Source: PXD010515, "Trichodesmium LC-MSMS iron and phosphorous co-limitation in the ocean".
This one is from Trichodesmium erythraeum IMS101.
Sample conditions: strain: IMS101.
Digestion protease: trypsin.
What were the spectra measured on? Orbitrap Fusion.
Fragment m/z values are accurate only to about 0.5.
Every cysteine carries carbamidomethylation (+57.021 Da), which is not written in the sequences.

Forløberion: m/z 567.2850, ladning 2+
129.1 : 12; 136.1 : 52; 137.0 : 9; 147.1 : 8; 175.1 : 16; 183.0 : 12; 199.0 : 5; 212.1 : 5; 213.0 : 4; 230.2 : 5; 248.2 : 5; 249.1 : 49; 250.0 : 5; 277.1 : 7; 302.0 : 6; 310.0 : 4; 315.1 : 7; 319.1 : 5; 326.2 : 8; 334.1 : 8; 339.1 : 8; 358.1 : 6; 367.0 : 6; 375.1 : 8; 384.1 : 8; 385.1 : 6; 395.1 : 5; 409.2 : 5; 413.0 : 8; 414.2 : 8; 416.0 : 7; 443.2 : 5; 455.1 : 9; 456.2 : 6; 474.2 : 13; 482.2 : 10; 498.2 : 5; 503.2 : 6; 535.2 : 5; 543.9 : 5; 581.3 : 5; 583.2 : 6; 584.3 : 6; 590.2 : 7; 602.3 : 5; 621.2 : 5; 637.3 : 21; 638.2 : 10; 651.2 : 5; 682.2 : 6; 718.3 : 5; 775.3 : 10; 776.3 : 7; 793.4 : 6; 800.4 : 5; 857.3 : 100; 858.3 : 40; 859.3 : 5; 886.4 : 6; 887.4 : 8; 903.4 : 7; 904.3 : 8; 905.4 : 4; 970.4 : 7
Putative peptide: YIGYYVAER
Match confidence: secure
Elemental formula: C54H76N12O15
Monoisotopic mass: 1132.5553 Da
Bond coverage: 7 of 8
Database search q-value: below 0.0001
Order not shown by the fragments: A7-E8
Annotation: 175.1 y1, 249.1 a2, 277.1 b2, 319.1 y5++, 334.1 b3, 358.1 y3-NH3, 375.1 y3, 474.2 y4, 637.3 y5, 638.2 y5 isotope, 800.4 y6, 857.3 y7, 858.3 y7 isotope, 970.4 y8